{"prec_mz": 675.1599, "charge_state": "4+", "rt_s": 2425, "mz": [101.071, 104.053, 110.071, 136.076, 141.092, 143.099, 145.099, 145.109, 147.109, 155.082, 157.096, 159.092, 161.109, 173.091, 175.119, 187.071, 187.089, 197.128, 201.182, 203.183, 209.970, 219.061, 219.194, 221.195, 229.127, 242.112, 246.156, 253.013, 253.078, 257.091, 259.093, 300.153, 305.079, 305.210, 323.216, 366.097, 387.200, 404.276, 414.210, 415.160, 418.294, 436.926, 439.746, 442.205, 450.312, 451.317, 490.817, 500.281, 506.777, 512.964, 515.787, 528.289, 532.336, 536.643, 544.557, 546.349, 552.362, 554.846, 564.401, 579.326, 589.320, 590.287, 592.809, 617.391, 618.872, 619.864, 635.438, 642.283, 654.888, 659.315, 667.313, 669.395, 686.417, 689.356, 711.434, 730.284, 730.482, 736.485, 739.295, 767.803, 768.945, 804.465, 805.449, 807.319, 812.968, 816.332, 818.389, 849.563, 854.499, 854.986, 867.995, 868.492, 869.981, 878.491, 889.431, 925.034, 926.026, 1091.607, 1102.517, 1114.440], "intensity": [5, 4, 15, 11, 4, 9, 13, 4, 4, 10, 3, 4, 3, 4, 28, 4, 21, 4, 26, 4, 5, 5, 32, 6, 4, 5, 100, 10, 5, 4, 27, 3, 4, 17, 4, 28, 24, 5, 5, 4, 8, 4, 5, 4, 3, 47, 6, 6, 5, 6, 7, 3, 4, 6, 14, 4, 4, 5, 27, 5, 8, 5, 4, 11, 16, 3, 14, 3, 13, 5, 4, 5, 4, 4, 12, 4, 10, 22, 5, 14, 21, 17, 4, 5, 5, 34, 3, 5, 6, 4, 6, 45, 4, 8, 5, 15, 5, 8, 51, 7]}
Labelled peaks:
- 451.32: y1
- 564.40: y2
- 635.44: y3
- 736.49: y4
- 849.56: y5
- 490.82: b3++
- 554.85: b4++
- 654.89: b6++
- 436.93: b6+++
- 711.43: b7++
- 768.95: b8++
- 512.96: b8+++
- 804.47: b9++
- 536.64: b9+++
- 868.49: b10++
- 579.33: b10+++
- 925.03: b11++
- 300.15: internal-ALD
- 101.07: Imm-Q
- 305.21: intact tag
Candidate: [+304.2054]-KK[+304.2054]DQEALDAQLITAIK[+304.2054]
Confidence: 50%
Other contenders: K[+304.2054]K[+304.2054]DQEALDAQLITAIK[+304.2054] (45%)
The site of the modification is ambiguous.
Precursor neutral mass: 2696.610 Da

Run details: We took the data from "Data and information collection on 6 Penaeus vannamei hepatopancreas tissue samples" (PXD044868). The sample was obtained from Penaeus vannamei. Sample conditions: material: hepatopancreas; treatment: white spot syndrome virus infection; time: 12 h post infection. The sample was digested using trypsin. Mass spectrometer used: Q Exactive HF.